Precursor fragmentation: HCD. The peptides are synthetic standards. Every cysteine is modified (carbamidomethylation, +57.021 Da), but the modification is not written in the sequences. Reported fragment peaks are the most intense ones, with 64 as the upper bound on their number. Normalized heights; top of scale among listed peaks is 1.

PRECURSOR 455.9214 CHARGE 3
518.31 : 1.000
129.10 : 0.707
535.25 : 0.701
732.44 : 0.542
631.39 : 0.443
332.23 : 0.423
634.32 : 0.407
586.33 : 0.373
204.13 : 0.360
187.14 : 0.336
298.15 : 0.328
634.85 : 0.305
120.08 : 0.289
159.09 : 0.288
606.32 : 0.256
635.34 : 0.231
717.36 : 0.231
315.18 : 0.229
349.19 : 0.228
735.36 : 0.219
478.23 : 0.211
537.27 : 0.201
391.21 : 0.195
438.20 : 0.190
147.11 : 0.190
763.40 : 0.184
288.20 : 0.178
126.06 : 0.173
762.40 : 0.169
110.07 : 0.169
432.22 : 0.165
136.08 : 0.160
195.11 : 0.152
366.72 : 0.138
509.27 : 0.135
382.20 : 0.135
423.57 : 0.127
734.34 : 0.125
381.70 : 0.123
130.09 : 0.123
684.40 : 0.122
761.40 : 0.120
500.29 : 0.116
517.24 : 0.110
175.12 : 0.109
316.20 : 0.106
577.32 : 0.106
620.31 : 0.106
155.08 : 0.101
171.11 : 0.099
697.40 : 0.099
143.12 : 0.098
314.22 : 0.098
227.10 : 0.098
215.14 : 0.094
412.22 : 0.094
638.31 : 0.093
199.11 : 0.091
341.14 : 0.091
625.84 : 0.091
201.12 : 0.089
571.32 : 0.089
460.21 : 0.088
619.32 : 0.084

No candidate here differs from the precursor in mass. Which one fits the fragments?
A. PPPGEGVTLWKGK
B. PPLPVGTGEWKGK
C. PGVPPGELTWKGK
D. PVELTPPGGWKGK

Select A (PPPGEGVTLWKGK). Matches (b and y ions) = 16 for A, 7 for B, 9 for C and 5 for D.

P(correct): 0.99
Explained peaks:
y4: 518.31
y1-H2O: 129.10
b6: 535.25
y6: 732.44
y5: 631.39
y3: 332.23
b7: 634.32
y11^2: 586.33
y2: 204.13
internal-TL-CO: 187.14
y12^2: 634.85
imm W: 159.09
a7: 606.32
b8-H2O: 717.36
internal-WK: 315.18
b4: 349.19
b8: 735.36
b5: 478.23
internal-PPGEGV: 537.27
internal-PPGEG: 438.20
y1: 147.11
b2: 195.11
y6^2: 366.72
y12^3: 423.57
y1-NH3: 130.09
b6-H2O: 517.24
y5^2: 316.20
y11-H2O^2: 577.32
internal-PG: 155.08
y3-H2O: 314.22
internal-TL: 215.14
internal-PGEG: 341.14
y12-H2O^2: 625.84
internal-VT: 201.12
b5-H2O: 460.21